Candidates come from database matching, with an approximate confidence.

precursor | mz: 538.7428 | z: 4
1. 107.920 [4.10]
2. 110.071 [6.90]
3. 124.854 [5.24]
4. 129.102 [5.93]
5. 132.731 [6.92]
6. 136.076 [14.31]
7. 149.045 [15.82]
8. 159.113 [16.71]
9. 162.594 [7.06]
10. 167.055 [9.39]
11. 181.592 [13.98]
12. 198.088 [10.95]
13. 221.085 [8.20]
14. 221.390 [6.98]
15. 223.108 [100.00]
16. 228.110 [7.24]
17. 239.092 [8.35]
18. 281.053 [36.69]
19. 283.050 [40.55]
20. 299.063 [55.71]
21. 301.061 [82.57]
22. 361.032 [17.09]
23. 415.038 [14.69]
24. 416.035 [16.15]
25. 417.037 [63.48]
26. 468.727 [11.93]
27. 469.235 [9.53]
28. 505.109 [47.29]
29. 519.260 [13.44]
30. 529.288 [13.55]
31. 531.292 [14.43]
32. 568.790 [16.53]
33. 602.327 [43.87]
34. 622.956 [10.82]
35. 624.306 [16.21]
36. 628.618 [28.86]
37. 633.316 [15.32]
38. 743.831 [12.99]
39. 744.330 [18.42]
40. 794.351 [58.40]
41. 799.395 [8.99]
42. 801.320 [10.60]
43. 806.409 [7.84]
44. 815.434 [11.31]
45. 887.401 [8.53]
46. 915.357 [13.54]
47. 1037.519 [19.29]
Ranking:
* SYQSVTC(cys)QVTHEGHTVEK | toss-up
Assignments: 110.071 [H immonium], 129.102 [y1-18], 136.076 [Y immonium], 223.108 [a2], 468.727 [y8^2+], 519.260 [y9^2+], 568.790 [y10^2+], 624.306 [y11-17^2+], 743.831 [y12^2+], 744.330 [y12^2+ 13C], 794.351 [y13^2+], 799.395 [y7], 887.401 [y15^2+], 1037.519 [y9]

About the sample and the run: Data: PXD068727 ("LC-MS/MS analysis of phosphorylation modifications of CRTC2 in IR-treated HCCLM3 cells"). The sample originates from Homo sapiens. Experimental condition: strain: HCCLM3; material: cells; treatment: ionizing irradiation; extract: CRTC2 pull-down, tryptic digest. The digesting enzyme was trypsin. MS2 spectra: HCD, acquired on Orbitrap Eclipse.